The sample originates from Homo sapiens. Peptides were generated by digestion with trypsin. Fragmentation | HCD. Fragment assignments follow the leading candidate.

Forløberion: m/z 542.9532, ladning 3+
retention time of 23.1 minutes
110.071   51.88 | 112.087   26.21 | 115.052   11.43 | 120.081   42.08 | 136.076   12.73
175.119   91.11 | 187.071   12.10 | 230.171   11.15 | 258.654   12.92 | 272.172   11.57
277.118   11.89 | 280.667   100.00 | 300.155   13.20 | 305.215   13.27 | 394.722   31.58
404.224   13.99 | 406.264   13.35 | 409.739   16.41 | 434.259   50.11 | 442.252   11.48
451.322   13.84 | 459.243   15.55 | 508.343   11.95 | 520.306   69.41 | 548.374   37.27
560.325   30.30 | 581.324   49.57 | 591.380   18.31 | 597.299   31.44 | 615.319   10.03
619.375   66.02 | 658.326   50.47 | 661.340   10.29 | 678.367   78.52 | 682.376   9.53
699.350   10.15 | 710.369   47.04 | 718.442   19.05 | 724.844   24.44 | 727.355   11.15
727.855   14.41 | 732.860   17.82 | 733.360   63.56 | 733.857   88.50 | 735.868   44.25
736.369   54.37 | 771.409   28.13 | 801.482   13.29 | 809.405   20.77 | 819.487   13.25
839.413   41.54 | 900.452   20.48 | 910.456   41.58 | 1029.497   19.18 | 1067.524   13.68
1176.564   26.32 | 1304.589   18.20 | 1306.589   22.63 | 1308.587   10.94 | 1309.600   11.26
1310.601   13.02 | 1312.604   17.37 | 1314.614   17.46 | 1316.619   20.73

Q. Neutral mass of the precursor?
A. With 1.00728 as the proton mass, (m/z − 1.00728) × 3 = 1625.838 Da.

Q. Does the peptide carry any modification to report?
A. Yes. On the peptide: a TMTpro tag on the N-terminus.

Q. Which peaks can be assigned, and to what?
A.
immonium R-NH3 112.087
immonium F 120.081
y1 175.119
y4(2+) 280.667
whole tag 305.215
y6(2+) 394.722
a1 406.264
b1 434.259
y3-NH3 442.252
y7(2+) 459.243
y4 560.325
b2 581.324
y9(2+) 597.299
y5-NH3 658.326
a3 682.376
b3 710.369
y6-NH3 771.409
b4 839.413
y7-NH3 900.452
y8-NH3 1029.497
b6 1067.524
y9-NH3 1176.564

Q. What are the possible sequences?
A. [+304.2071]-EFEELDTQRR
Confidence: 0.99
Looks chimeric with: [+304.2071]-TNVVTMPTAHPR [z=3] - y2 272.172, b2 520.306, b3 619.375, y6 678.367, b4 718.442, y7 809.405, b5 819.487, y8 910.456